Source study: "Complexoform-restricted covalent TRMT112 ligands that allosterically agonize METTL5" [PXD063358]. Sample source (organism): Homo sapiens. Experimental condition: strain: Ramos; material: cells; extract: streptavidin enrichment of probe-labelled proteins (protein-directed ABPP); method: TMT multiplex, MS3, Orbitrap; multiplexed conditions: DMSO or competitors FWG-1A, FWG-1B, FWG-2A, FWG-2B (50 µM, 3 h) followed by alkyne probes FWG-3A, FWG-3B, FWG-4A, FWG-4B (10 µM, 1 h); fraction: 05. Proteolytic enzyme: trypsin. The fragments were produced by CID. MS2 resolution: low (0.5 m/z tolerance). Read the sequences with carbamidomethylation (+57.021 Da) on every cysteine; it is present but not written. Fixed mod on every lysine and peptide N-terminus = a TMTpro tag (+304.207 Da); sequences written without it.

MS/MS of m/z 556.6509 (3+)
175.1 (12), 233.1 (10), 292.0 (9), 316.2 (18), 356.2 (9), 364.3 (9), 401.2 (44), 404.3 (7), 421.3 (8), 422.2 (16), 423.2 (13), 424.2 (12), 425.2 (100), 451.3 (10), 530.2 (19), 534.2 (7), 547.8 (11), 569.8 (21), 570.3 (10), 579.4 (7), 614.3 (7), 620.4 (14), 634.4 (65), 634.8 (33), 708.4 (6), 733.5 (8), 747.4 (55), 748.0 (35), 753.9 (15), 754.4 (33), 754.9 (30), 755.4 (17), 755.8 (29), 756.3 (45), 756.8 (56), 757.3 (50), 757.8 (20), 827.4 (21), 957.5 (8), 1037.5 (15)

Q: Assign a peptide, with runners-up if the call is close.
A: VARPLPAEEPER [almost certain]

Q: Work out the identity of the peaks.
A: 634.4 (b9^2); 747.4 (b11^2); 401.2 (y3); 569.8 (b8^2); 827.4 (y7); 530.2 (y4); 316.2 (b3^2); 422.2 (y11^3); 1037.5 (y9); 175.1 (y1); 421.3 (b5^2); 404.3 (b1); 614.3 (b3-17)

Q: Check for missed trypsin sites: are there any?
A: No site was missed.

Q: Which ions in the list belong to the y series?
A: y1, y3, y4, y7, y9 and y11.

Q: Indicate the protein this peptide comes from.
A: DNA (cytosine-5)-methyltransferase 1 (DNMT1, P26358), residues 213 to 224.